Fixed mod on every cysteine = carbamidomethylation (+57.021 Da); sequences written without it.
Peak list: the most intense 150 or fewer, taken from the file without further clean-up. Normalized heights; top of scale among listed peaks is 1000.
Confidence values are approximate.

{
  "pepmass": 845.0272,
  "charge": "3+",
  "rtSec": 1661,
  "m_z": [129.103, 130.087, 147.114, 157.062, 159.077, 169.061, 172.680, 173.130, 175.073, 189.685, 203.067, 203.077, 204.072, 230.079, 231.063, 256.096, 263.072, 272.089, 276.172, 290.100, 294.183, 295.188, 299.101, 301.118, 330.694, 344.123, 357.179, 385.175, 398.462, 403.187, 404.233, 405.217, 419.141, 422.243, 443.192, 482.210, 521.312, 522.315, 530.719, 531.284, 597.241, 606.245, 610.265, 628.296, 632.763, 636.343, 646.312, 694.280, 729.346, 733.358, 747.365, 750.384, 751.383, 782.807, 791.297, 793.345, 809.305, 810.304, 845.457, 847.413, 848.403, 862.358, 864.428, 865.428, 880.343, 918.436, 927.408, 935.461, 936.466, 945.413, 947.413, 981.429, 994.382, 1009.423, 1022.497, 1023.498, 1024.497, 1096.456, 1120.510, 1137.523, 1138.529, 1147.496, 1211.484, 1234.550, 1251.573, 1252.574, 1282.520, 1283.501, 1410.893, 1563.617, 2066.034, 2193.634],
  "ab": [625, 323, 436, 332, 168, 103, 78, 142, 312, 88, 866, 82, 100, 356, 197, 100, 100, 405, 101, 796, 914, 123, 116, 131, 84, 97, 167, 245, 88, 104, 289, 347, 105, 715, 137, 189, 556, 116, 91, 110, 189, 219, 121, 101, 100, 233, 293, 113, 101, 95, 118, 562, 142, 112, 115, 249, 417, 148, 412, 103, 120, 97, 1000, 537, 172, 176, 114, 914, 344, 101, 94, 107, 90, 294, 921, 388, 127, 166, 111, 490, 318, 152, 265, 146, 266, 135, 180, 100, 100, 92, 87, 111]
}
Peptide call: SDSIKDM[+15.9949]STDDANDSANNDVQFK
Posterior probability: 99%
Theoretical neutral mass: 2532.0558 Da; Precursor mass error: +1.6 ppm; Cleavages seen: 20 of 22; Organism: Trichoplusia ni; Precursor neutral mass: 2532.060 Da; Residues whose order the peaks leave open: S1-D2, S8-T9
Identified fragments: 864.428 = y7+ | 1022.497 = y9+ | 294.183 = y2+ | 935.461 = y8+ | 203.067 = b2+ | 290.100 = b3+ | 422.243 = y3+ | 129.103 = y1-H2O+ | 750.384 = y6+ | 521.312 = y4+ | 865.428 = y7+ iso1 | 1137.523 = y10+ | 147.114 = y1+ | 272.089 = b3-H2O+ | 1023.498 = y9+ iso1 | 230.079 = internal ND | 405.217 = y3-NH3+ | 936.466 = y8+ iso1 | 130.087 = y1-NH3+ | 1138.529 = y10+ iso1 | 175.073 = a2+ | 646.312 = b6+ | 404.233 = y3-H2O+ | 1251.573 = y11+ | 1211.484 = b11+ | 793.345 = b7+ | 385.175 = b4-H2O+ | 636.343 = y5+ | 606.245 = b11++ | 231.063 = internal DD | 597.241 = b11-H2O++ | 482.210 = b9-H2O++ | 1282.520 = b12+ | 918.436 = y8-NH3+ | 159.077 = internal SA | 1096.456 = b10+ | 1234.550 = y11-NH3+ | 751.383 = y6+ iso1 | 443.192 = internal NNDV | 1252.574 = y11+ iso1 | 301.118 = internal DAN | 1024.497 = y9+ iso2 | 295.188 = y2+ iso1 | 522.315 = y4+ iso1 | 791.297 = b15-NH3++ | 1120.510 = y10-NH3+ | 531.284 = b5+ | 981.429 = b9+ | 419.141 = internal STDD | 403.187 = b4+ | 276.172 = y2-H2O+ | 628.296 = b6-H2O+ | 729.346 = b7-CH4SO+ | 263.072 = internal DM[+15.9949] | 632.763 = b12-H2O++ | 204.072 = b2+ iso1 | 344.123 = internal NND | 733.358 = y6-NH3+

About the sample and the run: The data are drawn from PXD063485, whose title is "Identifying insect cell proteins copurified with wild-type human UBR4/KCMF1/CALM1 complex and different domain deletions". Organism of origin: Trichoplusia ni. Sample conditions: strain: High Five cells; material: purified recombinant human UBR4/KCMF1/CALM1 complex with copurified insect proteins; extract: HisTrap affinity and size-exclusion purification. The protease used was trypsin. Instrument used: Orbitrap Exploris 480. Fragmentation used: HCD.